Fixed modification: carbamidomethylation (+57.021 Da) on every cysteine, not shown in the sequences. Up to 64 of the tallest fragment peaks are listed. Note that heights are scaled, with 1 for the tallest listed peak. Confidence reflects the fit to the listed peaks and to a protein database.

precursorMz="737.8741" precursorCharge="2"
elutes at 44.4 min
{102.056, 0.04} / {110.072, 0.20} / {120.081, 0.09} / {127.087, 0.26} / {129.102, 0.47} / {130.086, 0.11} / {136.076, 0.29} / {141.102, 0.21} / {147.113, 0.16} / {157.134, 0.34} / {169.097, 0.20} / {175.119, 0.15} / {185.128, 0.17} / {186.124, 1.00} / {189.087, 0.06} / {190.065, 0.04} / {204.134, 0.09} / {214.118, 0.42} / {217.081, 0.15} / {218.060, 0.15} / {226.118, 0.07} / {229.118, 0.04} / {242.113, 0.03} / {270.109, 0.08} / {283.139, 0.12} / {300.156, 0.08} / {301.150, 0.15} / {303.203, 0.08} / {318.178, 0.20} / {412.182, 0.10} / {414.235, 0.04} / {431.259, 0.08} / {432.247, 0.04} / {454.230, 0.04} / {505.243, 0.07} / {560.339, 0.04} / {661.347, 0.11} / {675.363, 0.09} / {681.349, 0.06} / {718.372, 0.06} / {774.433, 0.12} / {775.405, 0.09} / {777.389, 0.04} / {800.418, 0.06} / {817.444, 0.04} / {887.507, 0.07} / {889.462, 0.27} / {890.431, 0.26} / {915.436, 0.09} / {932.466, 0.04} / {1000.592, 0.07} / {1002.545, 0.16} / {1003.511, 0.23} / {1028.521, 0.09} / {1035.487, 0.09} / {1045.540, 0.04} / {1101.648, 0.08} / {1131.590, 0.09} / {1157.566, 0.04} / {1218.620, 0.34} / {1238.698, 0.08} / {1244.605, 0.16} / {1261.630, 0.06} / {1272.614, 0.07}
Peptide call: no peptide assigned
Observed mass: 1473.734 Da

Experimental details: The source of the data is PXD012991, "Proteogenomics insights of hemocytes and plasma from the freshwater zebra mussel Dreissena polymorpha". Sample organism: Dreissena polymorpha. Protein cleavage by trypsin. Spectrometer: Q Exactive.